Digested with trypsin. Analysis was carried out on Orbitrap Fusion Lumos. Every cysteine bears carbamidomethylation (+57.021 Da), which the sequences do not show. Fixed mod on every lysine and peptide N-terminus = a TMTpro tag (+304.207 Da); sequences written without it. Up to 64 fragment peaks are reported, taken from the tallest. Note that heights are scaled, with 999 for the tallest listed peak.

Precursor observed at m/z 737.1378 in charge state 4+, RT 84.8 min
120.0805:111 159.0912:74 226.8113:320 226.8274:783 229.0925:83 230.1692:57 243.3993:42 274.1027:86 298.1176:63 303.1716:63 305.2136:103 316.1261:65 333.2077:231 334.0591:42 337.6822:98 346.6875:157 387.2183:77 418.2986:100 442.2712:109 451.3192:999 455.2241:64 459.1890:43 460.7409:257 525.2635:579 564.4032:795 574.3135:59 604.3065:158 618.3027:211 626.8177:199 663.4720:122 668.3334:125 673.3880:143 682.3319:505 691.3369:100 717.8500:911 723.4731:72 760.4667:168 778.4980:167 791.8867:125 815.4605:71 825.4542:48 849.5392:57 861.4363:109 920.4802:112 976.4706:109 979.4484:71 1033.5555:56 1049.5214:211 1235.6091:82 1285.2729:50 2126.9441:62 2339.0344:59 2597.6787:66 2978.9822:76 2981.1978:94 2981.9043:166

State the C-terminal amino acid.
Lysine, K.

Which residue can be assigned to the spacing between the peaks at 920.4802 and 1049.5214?
The match is glutamate (E): gap 129.0412, residue mass 129.0426.

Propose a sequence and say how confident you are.
1. HYSVEEWQAFINNSSADVLK (99%)

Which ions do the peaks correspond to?
y1 (451.32), b9++ (717.85), y2 (564.40), b6++ (525.26), b8++ (682.33), b5++ (460.74), b6 (1049.52), b7++ (618.30), y19++++ (626.82), y4 (778.50), b3++ (346.69), y3 (663.47), b5 (920.48), immonium F (120.08), b1 (442.27), cleaved tag (305.21), b3-H2O++ (337.68), int(SAD) (274.10), int(NN) (229.09), b7 (1235.61), b4-H2O++ (387.22), immonium W (159.09), int(EW) (316.13), int(EW-H2O) (298.12), b2++ (303.17), y5 (849.54)